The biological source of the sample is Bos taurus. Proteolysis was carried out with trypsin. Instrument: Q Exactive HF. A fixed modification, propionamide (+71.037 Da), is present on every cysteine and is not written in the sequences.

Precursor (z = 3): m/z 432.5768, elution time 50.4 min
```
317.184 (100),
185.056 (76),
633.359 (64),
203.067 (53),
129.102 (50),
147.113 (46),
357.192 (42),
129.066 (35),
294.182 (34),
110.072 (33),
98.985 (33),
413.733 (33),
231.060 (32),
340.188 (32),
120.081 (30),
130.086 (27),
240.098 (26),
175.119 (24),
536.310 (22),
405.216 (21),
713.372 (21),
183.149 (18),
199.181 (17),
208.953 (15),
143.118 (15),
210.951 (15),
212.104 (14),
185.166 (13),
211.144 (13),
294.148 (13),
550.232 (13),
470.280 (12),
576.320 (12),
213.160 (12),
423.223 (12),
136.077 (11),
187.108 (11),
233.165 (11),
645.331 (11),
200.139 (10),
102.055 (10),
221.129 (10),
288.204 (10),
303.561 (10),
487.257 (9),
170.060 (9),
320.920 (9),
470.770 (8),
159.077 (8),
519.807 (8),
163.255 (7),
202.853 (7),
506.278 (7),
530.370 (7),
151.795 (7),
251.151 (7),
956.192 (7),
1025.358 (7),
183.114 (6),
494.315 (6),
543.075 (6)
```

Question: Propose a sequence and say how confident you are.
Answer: EQVLLHQMAVK
ID confidence: 0.99

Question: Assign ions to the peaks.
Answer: {"129.102": "y1-H2O", "147.113": "y1", "357.192": "y6^2", "110.072": "Imm-H", "413.733": "y7^2", "130.086": "y1-NH3", "240.098": "b2-H2O", "405.216": "y7-NH3^2", "713.372": "y6", "470.280": "y8^2", "576.320": "y5", "102.055": "a1", "519.807": "y9^2"}

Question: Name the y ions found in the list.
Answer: y1, y5, y6, y7, y8 and y9.

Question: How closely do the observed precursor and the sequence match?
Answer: Theory gives m/z 432.5762; the error is then +1.4 ppm.

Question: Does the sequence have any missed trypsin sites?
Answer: No, none.

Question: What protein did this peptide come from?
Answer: Neural cell adhesion molecule L1 (L1CAM, A0A3Q1MLS9), residues 1231 to 1241.